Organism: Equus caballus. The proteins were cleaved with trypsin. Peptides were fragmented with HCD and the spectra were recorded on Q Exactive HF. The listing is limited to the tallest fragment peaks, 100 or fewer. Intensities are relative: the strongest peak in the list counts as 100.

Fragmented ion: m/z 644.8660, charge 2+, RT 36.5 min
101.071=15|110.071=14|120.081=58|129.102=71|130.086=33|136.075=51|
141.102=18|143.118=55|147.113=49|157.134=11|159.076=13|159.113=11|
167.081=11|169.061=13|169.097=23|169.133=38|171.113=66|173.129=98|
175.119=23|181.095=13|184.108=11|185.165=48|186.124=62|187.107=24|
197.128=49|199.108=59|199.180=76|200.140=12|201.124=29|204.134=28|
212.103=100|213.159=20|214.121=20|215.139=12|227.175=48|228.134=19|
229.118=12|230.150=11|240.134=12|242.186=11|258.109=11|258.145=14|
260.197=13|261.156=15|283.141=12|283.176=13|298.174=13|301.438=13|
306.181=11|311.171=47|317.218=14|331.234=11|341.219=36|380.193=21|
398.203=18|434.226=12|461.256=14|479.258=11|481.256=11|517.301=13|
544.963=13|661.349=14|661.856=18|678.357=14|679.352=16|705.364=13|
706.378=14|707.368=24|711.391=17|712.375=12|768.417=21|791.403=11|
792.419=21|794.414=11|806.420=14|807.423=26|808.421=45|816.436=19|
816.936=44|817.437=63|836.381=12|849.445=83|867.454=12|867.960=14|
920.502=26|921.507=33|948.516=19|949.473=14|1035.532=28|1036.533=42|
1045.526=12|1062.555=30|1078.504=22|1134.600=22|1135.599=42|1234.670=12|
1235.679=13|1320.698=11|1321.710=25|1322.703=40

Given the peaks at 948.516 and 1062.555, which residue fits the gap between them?
The gap comes to 114.039. The residue that fits is asparagine (N), residue mass 114.043.

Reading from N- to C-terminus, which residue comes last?
Lysine (K).

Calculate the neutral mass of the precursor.
It is 1287.717 Da, since (m/z − 1.00728) × 2 gives that value.

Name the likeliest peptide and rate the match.
* LLNVGFQE(cam)ALK (probable, 90%)

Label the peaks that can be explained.
ion	m/z
y_1 +K	147.113
y_2 +L	260.197
y_3 +A	331.234
y_4 +E(cam)	517.301
y_6 +FQ	792.419
y_7 +G	849.445
y_8 +V	948.516
y_9 +N	1062.555
b_2 +LL	227.175
b_3 +N	341.219
y_1-H2O	129.102
y_1-NH3	130.086
y_2-H2O	242.186
y_9-NH3	1045.526
a_2	199.180
imm. Q	101.071
imm. F	120.081

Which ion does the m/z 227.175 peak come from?
m/z 227.175 is identified as b_2, representing the first 2 residues (LL), charge 1+.

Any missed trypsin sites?
No missed cleavages.

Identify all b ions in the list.
b2 and b3.